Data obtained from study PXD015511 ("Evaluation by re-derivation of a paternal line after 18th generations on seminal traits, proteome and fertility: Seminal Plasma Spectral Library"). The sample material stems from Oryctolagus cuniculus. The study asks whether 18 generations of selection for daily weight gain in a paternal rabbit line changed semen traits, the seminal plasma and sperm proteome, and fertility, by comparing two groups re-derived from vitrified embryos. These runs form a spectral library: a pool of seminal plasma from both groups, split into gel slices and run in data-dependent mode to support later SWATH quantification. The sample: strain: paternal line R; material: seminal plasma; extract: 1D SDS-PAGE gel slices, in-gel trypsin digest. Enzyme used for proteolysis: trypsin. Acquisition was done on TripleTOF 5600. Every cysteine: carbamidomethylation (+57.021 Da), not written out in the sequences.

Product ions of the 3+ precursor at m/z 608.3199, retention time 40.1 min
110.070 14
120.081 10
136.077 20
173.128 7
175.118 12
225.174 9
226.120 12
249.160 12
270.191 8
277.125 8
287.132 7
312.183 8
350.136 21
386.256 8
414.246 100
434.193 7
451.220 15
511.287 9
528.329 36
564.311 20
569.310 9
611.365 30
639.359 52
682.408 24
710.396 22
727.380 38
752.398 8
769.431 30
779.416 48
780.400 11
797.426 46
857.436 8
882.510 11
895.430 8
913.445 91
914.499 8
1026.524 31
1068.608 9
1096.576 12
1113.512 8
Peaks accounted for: b4 (414.25), y7 (913.45), b6 (639.36), b8-H2O (779.42), b8 (797.43), y5 (727.38), y8 (1026.52), a6 (611.37), a8 (769.43), b7 (710.40), internal GEY (350.14), y4 (564.31), Imm-Y (136.08), y1 (175.12), b11 (1096.58), y3²⁺ (226.12), b8-NH3 (780.40), Imm-F (120.08), b2 (270.19), y7-H2O (895.43), y2-NH3 (287.13)
Possible sequences:
* RLSGPQASLGEYLFER	secure
Elemental formula: C81H127N23O25
Calculated mass: 1821.9373 Da
Precursor error: +0.3 ppm
Intensity explained: 74%
Backbone bonds with an ion: 10 of 15
Residues whose order the peaks leave open: R1-L2, S3-G4, P5-Q6, G10-E11, F14-E15